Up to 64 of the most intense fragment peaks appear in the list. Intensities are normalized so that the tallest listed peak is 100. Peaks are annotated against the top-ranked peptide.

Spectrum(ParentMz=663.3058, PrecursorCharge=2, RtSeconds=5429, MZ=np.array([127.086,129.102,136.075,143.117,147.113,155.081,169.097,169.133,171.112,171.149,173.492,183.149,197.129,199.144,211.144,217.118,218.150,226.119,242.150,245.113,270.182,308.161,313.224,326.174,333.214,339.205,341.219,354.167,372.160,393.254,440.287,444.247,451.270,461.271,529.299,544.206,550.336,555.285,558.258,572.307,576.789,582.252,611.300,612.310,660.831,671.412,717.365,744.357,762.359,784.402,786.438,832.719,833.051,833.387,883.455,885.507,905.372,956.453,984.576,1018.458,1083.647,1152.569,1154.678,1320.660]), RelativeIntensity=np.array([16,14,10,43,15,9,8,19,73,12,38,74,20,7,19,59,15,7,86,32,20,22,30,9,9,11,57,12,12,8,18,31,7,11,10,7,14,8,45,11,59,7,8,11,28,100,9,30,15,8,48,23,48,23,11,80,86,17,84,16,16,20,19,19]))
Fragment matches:
147.113 y1 +K
218.150 y2 +A
444.247 y4 +PE
572.307 y5 +Q
744.357 y7 +GD
905.372 y8 +C(+58.01)
1018.458 y9 +I
558.258 y10++ +P
308.161 b3 +(-17.03)-QVP
129.102 y1-H2O
555.285 y5-NH3
Candidate: (-17.03)-QVPIC(+58.01)GDQPEAK (99%)
Calculated monoisotopic mass: 1324.5969 Da
Matched intensity: 17%
Backbone bonds with an ion: 8 of 11
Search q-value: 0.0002
Order not shown by the fragments: Q1-V2, G6-D7, P9-E10

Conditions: The sample was sourced from Homo sapiens. Conditions of this sample: material: immortalized podocytes, streptavidin pulldown; treatment: BioID bait Rac1; genotype: nucleotide-free mutant. Digestion of the proteins employed trypsin. Data acquired on Orbitrap Fusion.